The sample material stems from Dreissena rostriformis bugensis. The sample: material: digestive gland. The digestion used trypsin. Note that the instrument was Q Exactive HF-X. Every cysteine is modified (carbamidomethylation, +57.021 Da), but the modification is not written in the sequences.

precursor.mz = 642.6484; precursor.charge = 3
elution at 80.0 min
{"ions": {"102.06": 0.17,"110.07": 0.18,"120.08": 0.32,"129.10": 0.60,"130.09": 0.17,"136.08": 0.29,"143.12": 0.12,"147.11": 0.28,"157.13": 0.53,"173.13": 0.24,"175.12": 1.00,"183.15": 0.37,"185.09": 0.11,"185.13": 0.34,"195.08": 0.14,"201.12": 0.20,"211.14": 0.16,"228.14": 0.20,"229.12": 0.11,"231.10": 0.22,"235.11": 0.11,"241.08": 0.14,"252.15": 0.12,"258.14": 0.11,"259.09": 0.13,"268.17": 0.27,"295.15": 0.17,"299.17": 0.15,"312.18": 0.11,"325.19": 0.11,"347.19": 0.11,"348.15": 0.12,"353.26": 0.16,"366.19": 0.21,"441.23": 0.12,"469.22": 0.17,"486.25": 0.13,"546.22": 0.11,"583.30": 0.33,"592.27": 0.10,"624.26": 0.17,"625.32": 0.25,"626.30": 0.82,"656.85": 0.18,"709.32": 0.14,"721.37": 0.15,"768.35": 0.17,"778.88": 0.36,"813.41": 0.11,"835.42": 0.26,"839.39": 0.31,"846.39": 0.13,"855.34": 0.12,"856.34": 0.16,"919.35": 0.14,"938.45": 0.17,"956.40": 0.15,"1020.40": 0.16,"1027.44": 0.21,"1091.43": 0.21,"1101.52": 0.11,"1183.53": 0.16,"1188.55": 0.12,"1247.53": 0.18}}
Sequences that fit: {"ALNPLGIGVATGEM(ox)CHNR": 0.90}
Modified residues: oxidation on M14
Molecular formula: C79H132N26O26S2
Mass error: -0.7 ppm
Order taken from the database: A1-L2, P4-L5, G6-I7, G8-V9, G12-N17
Peaks accounted for:
Imm-E: 102.06
Imm-H: 110.07
a2: 157.13
y1: 175.12
b2: 185.13
internal-GIG: 228.14
internal-PLG: 268.17
b3: 299.17
internal-LNP: 325.19
y9^2: 546.22
y11-64^2: 592.27
y11^2: 624.26
y13^2: 709.32
y7: 919.35
y8-64: 956.40
y8: 1020.40
y9-64: 1027.44
y9: 1091.43
y11-64: 1183.53
y11: 1247.53